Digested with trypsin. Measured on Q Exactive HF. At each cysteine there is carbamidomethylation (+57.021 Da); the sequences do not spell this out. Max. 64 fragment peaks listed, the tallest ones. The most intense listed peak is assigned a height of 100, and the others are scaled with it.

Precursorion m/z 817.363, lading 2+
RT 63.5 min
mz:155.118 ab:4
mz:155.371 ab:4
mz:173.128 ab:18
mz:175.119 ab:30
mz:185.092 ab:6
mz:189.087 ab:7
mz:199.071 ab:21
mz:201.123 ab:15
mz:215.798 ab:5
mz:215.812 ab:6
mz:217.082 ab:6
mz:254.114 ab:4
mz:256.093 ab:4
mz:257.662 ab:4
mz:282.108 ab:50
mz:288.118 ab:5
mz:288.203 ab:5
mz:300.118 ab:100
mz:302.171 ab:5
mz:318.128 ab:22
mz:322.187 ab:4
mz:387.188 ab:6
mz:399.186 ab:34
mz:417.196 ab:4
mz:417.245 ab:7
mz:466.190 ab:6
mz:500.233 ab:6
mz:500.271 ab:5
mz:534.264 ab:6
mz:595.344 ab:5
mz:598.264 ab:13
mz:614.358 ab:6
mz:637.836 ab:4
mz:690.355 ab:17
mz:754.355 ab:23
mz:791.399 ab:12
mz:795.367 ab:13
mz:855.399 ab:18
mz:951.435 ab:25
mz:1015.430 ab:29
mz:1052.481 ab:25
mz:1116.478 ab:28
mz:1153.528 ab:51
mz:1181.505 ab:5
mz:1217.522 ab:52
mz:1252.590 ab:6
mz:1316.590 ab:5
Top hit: DTTVTTCTGVEM(+15.99)FR
Confidence in the match: very strong, 99%
Other contenders: none
Mods: oxidation on M12; Molecular formula: C66H108N18O26S2; Calculated mass: 1632.7124 Da; Cleavages seen: 10 of 13; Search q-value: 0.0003; Stretches of unproven order: D1-T2, G9-V10, E11-M12
Peak assignments:
TV-CO internal: 173.128
y(1): 175.119
a(2): 189.087
b(2)-H2O: 199.071
TV internal: 201.123
b(2): 217.082
b(3)-H2O: 300.118
TTV internal: 302.171
b(3): 318.128
y(2): 322.187
TGVE internal: 387.188
b(4)-H2O: 399.186
b(4): 417.196
b(5)-H2O: 500.233
y(4)-CH4SO: 534.264
y(4): 598.264
y(6)-CH4SO: 690.355
y(6): 754.355
y(7)-CH4SO: 791.399
y(7): 855.399
y(8)-CH4SO: 951.435
y(8): 1015.430
y(9)-CH4SO: 1052.481
y(9): 1116.478
y(10)-CH4SO: 1153.528
y(10): 1217.522
y(11)-CH4SO: 1252.590
y(11): 1316.590